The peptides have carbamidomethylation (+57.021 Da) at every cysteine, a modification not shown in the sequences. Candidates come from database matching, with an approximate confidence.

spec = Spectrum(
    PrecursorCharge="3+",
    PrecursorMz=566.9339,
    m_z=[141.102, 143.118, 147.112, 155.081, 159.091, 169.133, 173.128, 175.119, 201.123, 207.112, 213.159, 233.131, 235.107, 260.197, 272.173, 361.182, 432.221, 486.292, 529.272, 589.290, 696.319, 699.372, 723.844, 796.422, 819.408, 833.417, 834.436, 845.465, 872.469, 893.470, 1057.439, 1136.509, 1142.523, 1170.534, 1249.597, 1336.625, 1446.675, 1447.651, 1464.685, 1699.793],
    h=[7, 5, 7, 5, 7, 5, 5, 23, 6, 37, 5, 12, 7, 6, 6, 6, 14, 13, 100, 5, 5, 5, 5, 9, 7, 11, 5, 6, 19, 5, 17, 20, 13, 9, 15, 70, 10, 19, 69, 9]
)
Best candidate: unassigned
Neutral mass: 1697.780 Da

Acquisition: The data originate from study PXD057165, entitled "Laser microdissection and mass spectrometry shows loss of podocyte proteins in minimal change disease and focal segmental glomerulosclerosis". Origin (species): Homo sapiens. FFPE kidney sections on PEN slides, deparaffinized; glomeruli laser-microdissected; proteins extracted by heating at 98°C in Tris/zwittergent, reduced with TCEP, alkylated with iodoacetamide, digested with trypsin/LysC; label-free LC-MS/MS on Q Exactive. Sample conditions: material: kidney glomeruli (laser-microdissected, FFPE biopsy); clinical group: membranous nephropathy. The proteins had been digested by trypsin. Note that the instrument was Q Exactive.